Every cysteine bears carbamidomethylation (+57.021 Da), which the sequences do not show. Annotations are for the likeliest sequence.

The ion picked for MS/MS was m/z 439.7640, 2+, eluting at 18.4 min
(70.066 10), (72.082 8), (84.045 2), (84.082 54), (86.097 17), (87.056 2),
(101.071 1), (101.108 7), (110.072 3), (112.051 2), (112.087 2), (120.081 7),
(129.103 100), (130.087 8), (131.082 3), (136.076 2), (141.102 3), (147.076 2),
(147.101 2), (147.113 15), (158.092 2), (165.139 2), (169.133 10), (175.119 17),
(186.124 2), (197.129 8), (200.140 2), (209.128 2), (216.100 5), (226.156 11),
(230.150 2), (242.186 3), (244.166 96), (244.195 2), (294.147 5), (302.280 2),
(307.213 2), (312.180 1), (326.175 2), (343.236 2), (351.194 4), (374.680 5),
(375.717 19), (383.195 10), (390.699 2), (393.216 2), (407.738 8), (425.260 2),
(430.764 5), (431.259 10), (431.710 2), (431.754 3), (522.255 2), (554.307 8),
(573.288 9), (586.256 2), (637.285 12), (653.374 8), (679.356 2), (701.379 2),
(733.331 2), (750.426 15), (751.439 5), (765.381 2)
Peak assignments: 175.119 -> y1+ | 312.180 -> y2+ | 425.260 -> y3+ | 554.307 -> y4+ | 653.374 -> y5+ | 750.426 -> y6+ | 375.717 -> y6++ | 226.156 -> b2+ | 158.092 -> y1-NH3+ | 209.128 -> b2-NH3+ | 307.213 -> b3-H2O+ | 101.108 -> a1+ | 430.764 -> p-H2O++ | 70.066 -> imm. P | 72.082 -> imm. V | 84.045 -> imm. E-H2O | 84.082 -> imm. K-NH3 | 86.097 -> imm. L/I | 110.072 -> imm. H | 112.087 -> imm. R-NH3
Leading candidate: KPVELHR - secure, 99%
Molecular formula: C39H67N13O10; Monoisotopic mass: 877.5134 Da; Error: +0.1 ppm; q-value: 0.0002; Taxon: Ectocarpus siliculosus; Order not fixed by the main ion series: none

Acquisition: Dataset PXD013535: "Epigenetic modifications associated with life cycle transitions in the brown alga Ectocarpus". The sample was prepared from Ectocarpus siliculosus. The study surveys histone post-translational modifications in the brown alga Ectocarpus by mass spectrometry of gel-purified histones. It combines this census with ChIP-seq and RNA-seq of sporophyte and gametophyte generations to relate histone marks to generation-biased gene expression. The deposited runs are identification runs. Recorded for this sample: strain: Ec32; material: histones from isolated nuclei; extract: acid-extracted histones, SDS-PAGE gel band, protease digest. The sample was digested using trypsin. Acquired on Q Exactive HF-X with HCD.